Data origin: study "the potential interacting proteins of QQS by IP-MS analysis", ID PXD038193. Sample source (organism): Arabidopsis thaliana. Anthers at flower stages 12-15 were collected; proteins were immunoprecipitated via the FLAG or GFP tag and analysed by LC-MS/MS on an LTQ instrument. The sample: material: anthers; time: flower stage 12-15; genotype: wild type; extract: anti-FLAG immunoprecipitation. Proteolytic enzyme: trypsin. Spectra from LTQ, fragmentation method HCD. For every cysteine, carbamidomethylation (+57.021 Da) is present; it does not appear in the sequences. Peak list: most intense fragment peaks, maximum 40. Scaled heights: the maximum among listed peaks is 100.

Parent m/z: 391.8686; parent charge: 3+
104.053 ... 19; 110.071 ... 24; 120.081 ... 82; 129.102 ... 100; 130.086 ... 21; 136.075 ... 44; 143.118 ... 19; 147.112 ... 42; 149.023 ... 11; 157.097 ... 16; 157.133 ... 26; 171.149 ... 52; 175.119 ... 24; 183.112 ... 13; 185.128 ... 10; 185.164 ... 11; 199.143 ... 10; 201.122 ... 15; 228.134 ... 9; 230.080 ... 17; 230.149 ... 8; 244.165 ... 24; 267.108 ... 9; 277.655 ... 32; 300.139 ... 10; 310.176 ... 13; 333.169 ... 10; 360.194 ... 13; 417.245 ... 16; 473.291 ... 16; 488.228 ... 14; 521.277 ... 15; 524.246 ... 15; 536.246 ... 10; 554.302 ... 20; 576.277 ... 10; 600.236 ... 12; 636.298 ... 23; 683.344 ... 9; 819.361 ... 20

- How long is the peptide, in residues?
  10 residues.

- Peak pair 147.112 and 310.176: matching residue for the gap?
  gap=163.064; residue=tyrosine (Y); residue mass=163.063

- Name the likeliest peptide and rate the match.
  VVGVNEHEYK
Est. probability: 99%

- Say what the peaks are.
  immonium H 110.071, y1-H2O 129.102, y1-NH3 130.086, immonium Y 136.075, y1 147.112, a2 171.149, b2 199.143, y2 310.176, y8^2 488.228, y4 576.277, y6 819.361

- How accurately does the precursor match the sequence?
  From the calculated m/z, 391.8681, an error of +1.2 ppm follows.

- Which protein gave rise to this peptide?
  Glyceraldehyde-3-phosphate dehydrogenase GAPC2, cytosolic (GAPC2, Q9FX54), residues 136 to 145; the same sequence is also encoded elsewhere (other genes: 6).

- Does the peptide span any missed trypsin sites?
  Missed sites: 0.

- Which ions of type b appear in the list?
  b2.